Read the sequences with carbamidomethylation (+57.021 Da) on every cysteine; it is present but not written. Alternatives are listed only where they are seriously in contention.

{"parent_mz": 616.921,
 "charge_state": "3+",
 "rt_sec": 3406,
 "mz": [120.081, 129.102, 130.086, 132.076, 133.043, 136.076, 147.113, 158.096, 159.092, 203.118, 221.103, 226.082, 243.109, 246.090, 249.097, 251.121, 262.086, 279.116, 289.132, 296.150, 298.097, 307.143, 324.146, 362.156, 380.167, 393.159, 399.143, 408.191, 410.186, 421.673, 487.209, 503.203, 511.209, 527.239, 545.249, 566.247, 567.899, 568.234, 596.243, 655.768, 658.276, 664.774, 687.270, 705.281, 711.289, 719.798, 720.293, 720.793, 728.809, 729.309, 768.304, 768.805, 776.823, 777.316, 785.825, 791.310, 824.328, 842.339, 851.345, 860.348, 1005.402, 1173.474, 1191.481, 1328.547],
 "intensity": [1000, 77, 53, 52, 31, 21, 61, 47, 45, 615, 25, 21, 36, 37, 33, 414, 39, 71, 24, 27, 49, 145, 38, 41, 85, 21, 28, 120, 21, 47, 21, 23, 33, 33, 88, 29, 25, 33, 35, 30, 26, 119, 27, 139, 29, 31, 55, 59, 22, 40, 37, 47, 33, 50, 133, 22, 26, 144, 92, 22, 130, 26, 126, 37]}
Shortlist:
  FMNQHWYHCHTCK | 0.99
Intensity explained: 80%
Backbone bonds with an ion: 12 of 12
From protein: Protein purity of essence (LOC113494523, A0A7E5VK81)
Position in protein: 1751-1763
Taxon: Trichoplusia ni
Residues the ladder does not order: none
Ion assignments:
- 120.081: immonium F
- 129.102: y1-H2O+
- 130.086: y1-NH3+
- 133.043: immonium C(cam)
- 136.076: immonium Y
- 147.113: y1+
- 159.092: immonium W
- 243.109: internal-NQ
- 246.090: internal-MN
- 251.121: a2+
- 262.086: internal-TC
- 279.116: b2+
- 289.132: y2-H2O+
- 296.150: internal-HW-CO
- 298.097: internal-HC
- 307.143: y2+
- 324.146: internal-HW
- 380.167: internal-NQH
- 393.159: b3+
- 399.143: internal-CHT
- 408.191: y3+
- 421.673: y6++
- 487.209: internal-HWY
- 503.203: y7++
- 511.209: internal-MNQH
- 527.239: y4-H2O+
- 545.249: y4+
- 566.247: internal-NQHW
- 567.899: y12+++
- 568.234: y12+++ iso1
- 596.243: y8++
- 655.768: y9-H2O++
- 658.276: b5+
- 664.774: y9++
- 687.270: y5-H2O+
- 705.281: y5+
- 719.798: y10-H2O++
- 720.293: y10-NH3++
- 720.793: y10-NH3++ iso1
- 728.809: y10++
- 776.823: y11-H2O++
- 777.316: y11-NH3++
- 785.825: y11++
- 824.328: y6-H2O+
- 842.339: y6+
- 851.345: y12++
- 1005.402: y7+
- 1173.474: y8-H2O+
- 1191.481: y8+
- 1328.547: y9+

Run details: Biological source: Trichoplusia ni. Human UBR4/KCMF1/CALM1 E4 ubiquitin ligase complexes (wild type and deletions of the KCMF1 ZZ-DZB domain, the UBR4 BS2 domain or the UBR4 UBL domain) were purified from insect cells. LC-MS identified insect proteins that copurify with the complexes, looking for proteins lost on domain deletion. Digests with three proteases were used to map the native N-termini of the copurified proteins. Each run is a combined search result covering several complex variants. The sample: strain: High Five cells; material: purified recombinant human UBR4/KCMF1/CALM1 complex with copurified insect proteins; extract: HisTrap affinity and size-exclusion purification. The digesting enzyme was trypsin. Spectra from Orbitrap Exploris 480, fragmentation method HCD.